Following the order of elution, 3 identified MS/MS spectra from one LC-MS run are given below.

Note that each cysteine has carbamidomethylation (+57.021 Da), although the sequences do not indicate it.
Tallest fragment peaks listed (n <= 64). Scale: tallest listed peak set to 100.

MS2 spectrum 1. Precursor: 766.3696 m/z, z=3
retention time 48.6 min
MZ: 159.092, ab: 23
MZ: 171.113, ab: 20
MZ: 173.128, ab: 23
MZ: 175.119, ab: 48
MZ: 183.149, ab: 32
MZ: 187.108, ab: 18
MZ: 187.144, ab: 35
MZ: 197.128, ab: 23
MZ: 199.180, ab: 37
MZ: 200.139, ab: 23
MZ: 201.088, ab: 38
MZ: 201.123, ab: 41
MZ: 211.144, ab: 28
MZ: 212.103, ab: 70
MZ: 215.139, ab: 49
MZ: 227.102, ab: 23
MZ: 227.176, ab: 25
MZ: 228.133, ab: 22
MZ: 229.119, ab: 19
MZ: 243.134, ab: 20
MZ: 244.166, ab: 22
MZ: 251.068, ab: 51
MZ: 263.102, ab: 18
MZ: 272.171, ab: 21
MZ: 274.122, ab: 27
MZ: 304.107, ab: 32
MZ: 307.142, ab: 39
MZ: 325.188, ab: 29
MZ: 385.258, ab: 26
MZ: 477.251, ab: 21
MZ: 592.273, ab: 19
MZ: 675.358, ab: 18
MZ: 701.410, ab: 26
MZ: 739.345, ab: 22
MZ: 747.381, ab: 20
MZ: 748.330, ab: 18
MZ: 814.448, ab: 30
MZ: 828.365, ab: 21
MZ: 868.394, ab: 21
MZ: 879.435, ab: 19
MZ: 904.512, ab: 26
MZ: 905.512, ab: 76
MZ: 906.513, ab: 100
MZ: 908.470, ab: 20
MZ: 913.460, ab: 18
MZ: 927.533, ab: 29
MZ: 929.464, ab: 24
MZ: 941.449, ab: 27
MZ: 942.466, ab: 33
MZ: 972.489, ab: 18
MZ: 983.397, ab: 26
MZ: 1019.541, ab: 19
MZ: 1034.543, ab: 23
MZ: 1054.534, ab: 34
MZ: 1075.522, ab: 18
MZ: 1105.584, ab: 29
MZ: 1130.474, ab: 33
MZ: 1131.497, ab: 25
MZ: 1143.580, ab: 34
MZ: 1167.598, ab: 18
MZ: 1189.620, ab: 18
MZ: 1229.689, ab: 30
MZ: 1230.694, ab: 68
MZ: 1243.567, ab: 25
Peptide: FGDNSGLHLIIFDEFDAVCK
Reliability: 99%
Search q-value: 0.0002
Fragment assignments:
MZ: 159.092, ab: 23, ann: ?
MZ: 171.113, ab: 20, ann: ?
MZ: 173.128, ab: 23, ann: ?
MZ: 175.119, ab: 48, ann: ?
MZ: 183.149, ab: 32, ann: ?
MZ: 187.108, ab: 18, ann: ?
MZ: 187.144, ab: 35, ann: ?
MZ: 197.128, ab: 23, ann: ?
MZ: 199.180, ab: 37, ann: ?
MZ: 200.139, ab: 23, ann: ?
MZ: 201.088, ab: 38, ann: ?
MZ: 201.123, ab: 41, ann: ?
MZ: 211.144, ab: 28, ann: ?
MZ: 212.103, ab: 70, ann: ?
MZ: 215.139, ab: 49, ann: ?
MZ: 227.102, ab: 23, ann: ?
MZ: 227.176, ab: 25, ann: ?
MZ: 228.133, ab: 22, ann: ?
MZ: 229.119, ab: 19, ann: ?
MZ: 243.134, ab: 20, ann: ?
MZ: 244.166, ab: 22, ann: ?
MZ: 251.068, ab: 51, ann: ?
MZ: 263.102, ab: 18, ann: ?
MZ: 272.171, ab: 21, ann: ?
MZ: 274.122, ab: 27, ann: ?
MZ: 304.107, ab: 32, ann: ?
MZ: 307.142, ab: 39, ann: y_2
MZ: 325.188, ab: 29, ann: ?
MZ: 385.258, ab: 26, ann: ?
MZ: 477.251, ab: 21, ann: y_4
MZ: 592.273, ab: 19, ann: y_5
MZ: 675.358, ab: 18, ann: ?
MZ: 701.410, ab: 26, ann: ?
MZ: 739.345, ab: 22, ann: y_6
MZ: 747.381, ab: 20, ann: ?
MZ: 748.330, ab: 18, ann: ?
MZ: 814.448, ab: 30, ann: ?
MZ: 828.365, ab: 21, ann: b_8
MZ: 868.394, ab: 21, ann: y_7
MZ: 879.435, ab: 19, ann: ?
MZ: 904.512, ab: 26, ann: ?
MZ: 905.512, ab: 76, ann: ?
MZ: 906.513, ab: 100, ann: ?
MZ: 908.470, ab: 20, ann: ?
MZ: 913.460, ab: 18, ann: ?
MZ: 927.533, ab: 29, ann: ?
MZ: 929.464, ab: 24, ann: ?
MZ: 941.449, ab: 27, ann: b_9
MZ: 942.466, ab: 33, ann: ?
MZ: 972.489, ab: 18, ann: ?
MZ: 983.397, ab: 26, ann: y_8
MZ: 1019.541, ab: 19, ann: ?
MZ: 1034.543, ab: 23, ann: ?
MZ: 1054.534, ab: 34, ann: b_10
MZ: 1075.522, ab: 18, ann: y_19(2+)
MZ: 1105.584, ab: 29, ann: ?
MZ: 1130.474, ab: 33, ann: y_9
MZ: 1131.497, ab: 25, ann: ?
MZ: 1143.580, ab: 34, ann: ?
MZ: 1167.598, ab: 18, ann: b_11
MZ: 1189.620, ab: 18, ann: ?
MZ: 1229.689, ab: 30, ann: ?
MZ: 1230.694, ab: 68, ann: ?
MZ: 1243.567, ab: 25, ann: y_10

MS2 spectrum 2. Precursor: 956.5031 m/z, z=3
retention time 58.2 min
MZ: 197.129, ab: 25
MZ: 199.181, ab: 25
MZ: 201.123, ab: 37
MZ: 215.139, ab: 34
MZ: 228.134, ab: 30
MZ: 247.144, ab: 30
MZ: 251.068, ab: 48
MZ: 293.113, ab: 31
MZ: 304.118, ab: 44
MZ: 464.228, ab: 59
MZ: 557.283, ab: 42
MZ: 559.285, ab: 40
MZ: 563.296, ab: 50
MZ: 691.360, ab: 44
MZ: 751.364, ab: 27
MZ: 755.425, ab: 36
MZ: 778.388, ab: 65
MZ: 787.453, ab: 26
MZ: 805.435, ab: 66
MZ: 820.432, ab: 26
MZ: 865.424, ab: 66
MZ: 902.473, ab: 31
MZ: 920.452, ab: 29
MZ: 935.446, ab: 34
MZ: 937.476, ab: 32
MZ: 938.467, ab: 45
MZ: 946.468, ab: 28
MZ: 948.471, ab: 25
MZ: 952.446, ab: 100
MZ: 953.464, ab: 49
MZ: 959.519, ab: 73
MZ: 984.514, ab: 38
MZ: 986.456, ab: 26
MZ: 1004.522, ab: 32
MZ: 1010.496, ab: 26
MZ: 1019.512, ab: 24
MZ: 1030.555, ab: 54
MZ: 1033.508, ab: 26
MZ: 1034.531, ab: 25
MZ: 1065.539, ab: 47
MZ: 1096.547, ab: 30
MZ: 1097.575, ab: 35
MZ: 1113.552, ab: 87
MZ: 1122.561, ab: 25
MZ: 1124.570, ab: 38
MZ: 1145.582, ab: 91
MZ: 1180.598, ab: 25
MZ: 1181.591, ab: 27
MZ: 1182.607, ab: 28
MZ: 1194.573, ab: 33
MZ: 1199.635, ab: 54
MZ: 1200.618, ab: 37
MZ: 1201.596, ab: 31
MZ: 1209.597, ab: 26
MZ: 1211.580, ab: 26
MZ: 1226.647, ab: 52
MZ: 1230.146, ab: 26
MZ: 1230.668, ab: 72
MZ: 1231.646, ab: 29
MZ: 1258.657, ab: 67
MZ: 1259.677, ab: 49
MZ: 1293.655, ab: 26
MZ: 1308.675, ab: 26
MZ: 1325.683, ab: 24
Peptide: LPSNFPVTQELVGNLLDAGDTLQNAIK
Reliability: 90%
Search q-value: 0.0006
Fragment assignments:
MZ: 197.129, ab: 25, ann: ?
MZ: 199.181, ab: 25, ann: ?
MZ: 201.123, ab: 37, ann: ?
MZ: 215.139, ab: 34, ann: ?
MZ: 228.134, ab: 30, ann: ?
MZ: 247.144, ab: 30, ann: ?
MZ: 251.068, ab: 48, ann: ?
MZ: 293.113, ab: 31, ann: ?
MZ: 304.118, ab: 44, ann: ?
MZ: 464.228, ab: 59, ann: ?
MZ: 557.283, ab: 42, ann: ?
MZ: 559.285, ab: 40, ann: b_5
MZ: 563.296, ab: 50, ann: ?
MZ: 691.360, ab: 44, ann: ?
MZ: 751.364, ab: 27, ann: ?
MZ: 755.425, ab: 36, ann: ?
MZ: 778.388, ab: 65, ann: ?
MZ: 787.453, ab: 26, ann: y_7
MZ: 805.435, ab: 66, ann: ?
MZ: 820.432, ab: 26, ann: ?
MZ: 865.424, ab: 66, ann: ?
MZ: 902.473, ab: 31, ann: ?
MZ: 920.452, ab: 29, ann: ?
MZ: 935.446, ab: 34, ann: ?
MZ: 937.476, ab: 32, ann: ?
MZ: 938.467, ab: 45, ann: ?
MZ: 946.468, ab: 28, ann: ?
MZ: 948.471, ab: 25, ann: ?
MZ: 952.446, ab: 100, ann: ?
MZ: 953.464, ab: 49, ann: ?
MZ: 959.519, ab: 73, ann: y_9
MZ: 984.514, ab: 38, ann: b_9
MZ: 986.456, ab: 26, ann: ?
MZ: 1004.522, ab: 32, ann: ?
MZ: 1010.496, ab: 26, ann: ?
MZ: 1019.512, ab: 24, ann: ?
MZ: 1030.555, ab: 54, ann: y_10
MZ: 1033.508, ab: 26, ann: ?
MZ: 1034.531, ab: 25, ann: ?
MZ: 1065.539, ab: 47, ann: ?
MZ: 1096.547, ab: 30, ann: b_10-17
MZ: 1097.575, ab: 35, ann: y_21-18(2+)
MZ: 1113.552, ab: 87, ann: b_10
MZ: 1122.561, ab: 25, ann: ?
MZ: 1124.570, ab: 38, ann: ?
MZ: 1145.582, ab: 91, ann: y_11
MZ: 1180.598, ab: 25, ann: ?
MZ: 1181.591, ab: 27, ann: ?
MZ: 1182.607, ab: 28, ann: ?
MZ: 1194.573, ab: 33, ann: ?
MZ: 1199.635, ab: 54, ann: ?
MZ: 1200.618, ab: 37, ann: ?
MZ: 1201.596, ab: 31, ann: ?
MZ: 1209.597, ab: 26, ann: b_11-17
MZ: 1211.580, ab: 26, ann: ?
MZ: 1226.647, ab: 52, ann: b_11
MZ: 1230.146, ab: 26, ann: ?
MZ: 1230.668, ab: 72, ann: ?
MZ: 1231.646, ab: 29, ann: ?
MZ: 1258.657, ab: 67, ann: y_12
MZ: 1259.677, ab: 49, ann: ?
MZ: 1293.655, ab: 26, ann: ?
MZ: 1308.675, ab: 26, ann: b_12-17
MZ: 1325.683, ab: 24, ann: ?

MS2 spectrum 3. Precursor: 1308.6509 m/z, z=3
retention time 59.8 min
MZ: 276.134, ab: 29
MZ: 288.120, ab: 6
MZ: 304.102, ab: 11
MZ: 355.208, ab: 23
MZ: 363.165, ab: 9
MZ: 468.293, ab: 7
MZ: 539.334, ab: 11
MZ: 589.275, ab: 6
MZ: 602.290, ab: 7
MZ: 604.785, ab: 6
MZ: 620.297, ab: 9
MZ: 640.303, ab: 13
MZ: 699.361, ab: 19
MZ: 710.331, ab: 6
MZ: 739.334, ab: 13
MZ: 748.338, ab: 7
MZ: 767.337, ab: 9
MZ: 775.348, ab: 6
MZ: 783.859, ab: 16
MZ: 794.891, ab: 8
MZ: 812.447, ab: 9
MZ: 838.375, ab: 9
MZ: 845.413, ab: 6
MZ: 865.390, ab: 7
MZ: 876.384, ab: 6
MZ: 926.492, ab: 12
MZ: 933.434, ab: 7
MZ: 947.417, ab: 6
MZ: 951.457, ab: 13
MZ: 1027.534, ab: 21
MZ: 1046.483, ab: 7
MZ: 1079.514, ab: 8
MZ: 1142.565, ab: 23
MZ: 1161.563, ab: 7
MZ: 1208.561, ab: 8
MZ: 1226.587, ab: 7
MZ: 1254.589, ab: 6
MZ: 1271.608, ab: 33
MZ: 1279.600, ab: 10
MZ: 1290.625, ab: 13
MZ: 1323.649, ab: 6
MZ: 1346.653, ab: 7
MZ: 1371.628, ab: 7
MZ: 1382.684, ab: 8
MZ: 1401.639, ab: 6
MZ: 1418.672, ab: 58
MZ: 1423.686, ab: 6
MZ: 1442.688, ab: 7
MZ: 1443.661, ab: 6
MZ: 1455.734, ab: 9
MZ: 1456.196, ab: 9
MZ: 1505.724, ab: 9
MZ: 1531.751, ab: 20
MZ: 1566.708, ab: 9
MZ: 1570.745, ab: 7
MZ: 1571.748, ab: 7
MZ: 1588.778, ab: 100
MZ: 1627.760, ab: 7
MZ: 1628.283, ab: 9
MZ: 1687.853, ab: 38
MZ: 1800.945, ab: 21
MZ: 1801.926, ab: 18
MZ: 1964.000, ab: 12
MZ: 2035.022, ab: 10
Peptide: FQSSAVM[Oxidation]ALQEASEAYLVGLFEDTNLCAIHAKHTR
Reliability: 90%
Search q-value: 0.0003
Fragment assignments:
MZ: 276.134, ab: 29, ann: b_2
MZ: 288.120, ab: 6, ann: ?
MZ: 304.102, ab: 11, ann: ?
MZ: 355.208, ab: 23, ann: ?
MZ: 363.165, ab: 9, ann: b_3
MZ: 468.293, ab: 7, ann: ?
MZ: 539.334, ab: 11, ann: ?
MZ: 589.275, ab: 6, ann: ?
MZ: 602.290, ab: 7, ann: b_6-18
MZ: 604.785, ab: 6, ann: ?
MZ: 620.297, ab: 9, ann: b_6
MZ: 640.303, ab: 13, ann: ?
MZ: 699.361, ab: 19, ann: ?
MZ: 710.331, ab: 6, ann: ?
MZ: 739.334, ab: 13, ann: ?
MZ: 748.338, ab: 7, ann: ?
MZ: 767.337, ab: 9, ann: b_7
MZ: 775.348, ab: 6, ann: ?
MZ: 783.859, ab: 16, ann: ?
MZ: 794.891, ab: 8, ann: ?
MZ: 812.447, ab: 9, ann: ?
MZ: 838.375, ab: 9, ann: b_8
MZ: 845.413, ab: 6, ann: ?
MZ: 865.390, ab: 7, ann: ?
MZ: 876.384, ab: 6, ann: ?
MZ: 926.492, ab: 12, ann: ?
MZ: 933.434, ab: 7, ann: ?
MZ: 947.417, ab: 6, ann: ?
MZ: 951.457, ab: 13, ann: b_9
MZ: 1027.534, ab: 21, ann: ?
MZ: 1046.483, ab: 7, ann: ?
MZ: 1079.514, ab: 8, ann: b_10
MZ: 1142.565, ab: 23, ann: ?
MZ: 1161.563, ab: 7, ann: ?
MZ: 1208.561, ab: 8, ann: b_11
MZ: 1226.587, ab: 7, ann: ?
MZ: 1254.589, ab: 6, ann: ?
MZ: 1271.608, ab: 33, ann: ?
MZ: 1279.600, ab: 10, ann: b_12
MZ: 1290.625, ab: 13, ann: ?
MZ: 1323.649, ab: 6, ann: ?
MZ: 1346.653, ab: 7, ann: ?
MZ: 1371.628, ab: 7, ann: ?
MZ: 1382.684, ab: 8, ann: ?
MZ: 1401.639, ab: 6, ann: ?
MZ: 1418.672, ab: 58, ann: ?
MZ: 1423.686, ab: 6, ann: ?
MZ: 1442.688, ab: 7, ann: ?
MZ: 1443.661, ab: 6, ann: ?
MZ: 1455.734, ab: 9, ann: ?
MZ: 1456.196, ab: 9, ann: ?
MZ: 1505.724, ab: 9, ann: ?
MZ: 1531.751, ab: 20, ann: ?
MZ: 1566.708, ab: 9, ann: b_15
MZ: 1570.745, ab: 7, ann: ?
MZ: 1571.748, ab: 7, ann: ?
MZ: 1588.778, ab: 100, ann: ?
MZ: 1627.760, ab: 7, ann: ?
MZ: 1628.283, ab: 9, ann: ?
MZ: 1687.853, ab: 38, ann: ?
MZ: 1800.945, ab: 21, ann: ?
MZ: 1801.926, ab: 18, ann: ?
MZ: 1964.000, ab: 12, ann: ?
MZ: 2035.022, ab: 10, ann: ?

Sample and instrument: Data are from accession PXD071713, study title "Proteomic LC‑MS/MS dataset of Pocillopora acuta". Source species: Pocillopora acuta. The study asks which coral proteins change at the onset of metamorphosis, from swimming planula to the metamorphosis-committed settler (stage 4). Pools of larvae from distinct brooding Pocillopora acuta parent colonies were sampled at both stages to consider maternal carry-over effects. Pools of 10 larvae extracted with TFA and neutralised with Tris, reduced (TCEP), alkylated (chloroacetamide), trypsin-digested and C18-desalted. NanoLC on CSH C18 with a 45 min gradient, Q Exactive HF, positive ESI, Top20 DDA. Recorded for this sample: material: whole larvae (pool of 10); time: planula larva. The proteins were cleaved with trypsin. Measured on Q Exactive HF (HCD).